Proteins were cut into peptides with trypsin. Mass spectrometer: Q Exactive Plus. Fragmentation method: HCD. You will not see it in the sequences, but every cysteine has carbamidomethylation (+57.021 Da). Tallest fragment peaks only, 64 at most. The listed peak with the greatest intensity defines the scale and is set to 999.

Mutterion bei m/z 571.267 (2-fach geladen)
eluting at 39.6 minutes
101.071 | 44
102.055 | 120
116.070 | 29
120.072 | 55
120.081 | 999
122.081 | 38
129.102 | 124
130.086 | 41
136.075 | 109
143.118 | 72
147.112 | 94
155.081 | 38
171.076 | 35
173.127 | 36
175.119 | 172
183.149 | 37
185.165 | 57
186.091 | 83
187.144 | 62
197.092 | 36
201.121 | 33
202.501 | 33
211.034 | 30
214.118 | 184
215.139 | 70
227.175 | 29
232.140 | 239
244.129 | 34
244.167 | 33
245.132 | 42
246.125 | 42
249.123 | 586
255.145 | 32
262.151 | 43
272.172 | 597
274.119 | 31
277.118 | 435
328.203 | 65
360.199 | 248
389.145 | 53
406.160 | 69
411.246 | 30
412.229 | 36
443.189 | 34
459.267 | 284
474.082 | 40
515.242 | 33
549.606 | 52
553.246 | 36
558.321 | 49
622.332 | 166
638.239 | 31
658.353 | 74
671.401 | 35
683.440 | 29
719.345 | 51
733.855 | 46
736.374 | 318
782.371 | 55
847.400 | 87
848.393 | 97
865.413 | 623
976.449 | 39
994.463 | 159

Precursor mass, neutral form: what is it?
1140.519 Da, found by subtracting 1.00728 from the m/z and multiplying the difference by 2.

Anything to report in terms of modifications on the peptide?
None to report.

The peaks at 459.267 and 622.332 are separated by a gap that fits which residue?
Between the peaks lies a gap of 163.065, matching tyrosine (Y), for which the residue mass is 163.063.

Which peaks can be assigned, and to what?
ion	m/z
imm. Q	101.071
imm. E	102.055
imm. F	120.081
imm. Y	136.075
y1	175.119
y2	232.140
a2	249.123
b2	277.118
y3	360.199
b3	406.160
y4	459.267
y5	622.332
y6-17	719.345
y6	736.374
y7-18	847.400
y7-17	848.393
y7	865.413
y8-18	976.449
y8	994.463

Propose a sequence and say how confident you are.
FEENYVQGR
Certainty: firm
Also possible: none close